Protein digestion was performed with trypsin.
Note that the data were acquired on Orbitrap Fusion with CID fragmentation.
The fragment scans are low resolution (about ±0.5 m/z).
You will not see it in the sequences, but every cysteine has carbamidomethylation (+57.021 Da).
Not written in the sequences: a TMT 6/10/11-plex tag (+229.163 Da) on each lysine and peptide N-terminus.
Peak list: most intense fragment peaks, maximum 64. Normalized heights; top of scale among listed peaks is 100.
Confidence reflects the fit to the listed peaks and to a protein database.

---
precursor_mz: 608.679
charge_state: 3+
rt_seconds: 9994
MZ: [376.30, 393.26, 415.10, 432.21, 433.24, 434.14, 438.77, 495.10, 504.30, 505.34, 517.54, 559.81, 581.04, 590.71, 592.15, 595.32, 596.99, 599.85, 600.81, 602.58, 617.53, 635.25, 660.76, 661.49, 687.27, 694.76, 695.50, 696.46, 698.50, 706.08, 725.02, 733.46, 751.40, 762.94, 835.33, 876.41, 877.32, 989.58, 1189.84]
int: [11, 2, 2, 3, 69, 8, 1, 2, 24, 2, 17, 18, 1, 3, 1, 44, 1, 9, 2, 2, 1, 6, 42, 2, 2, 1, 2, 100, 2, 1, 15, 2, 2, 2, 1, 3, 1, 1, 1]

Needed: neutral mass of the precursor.
Computed: 1823.015 Da. Method: (m/z − 1.00728) × 3.

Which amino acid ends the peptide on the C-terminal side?
K, that is, lysine.

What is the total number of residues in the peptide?
The peptide has 13 residues.

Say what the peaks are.
y1 +K (376.30), y2 +G (433.24), y3 +A (504.30), y4 +M (635.25), b6 (876.41), b8²⁺ +IE (559.81), b9²⁺ +A (595.32), b10²⁺ +M (660.76), b11²⁺ +A (696.46), b12²⁺ +G (725.02), y2-H2O (415.10), y2+i (434.14), y3+i (505.34), b6+i (877.32)

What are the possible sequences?
MTIGMLIEAMAGK
Reliability: 99%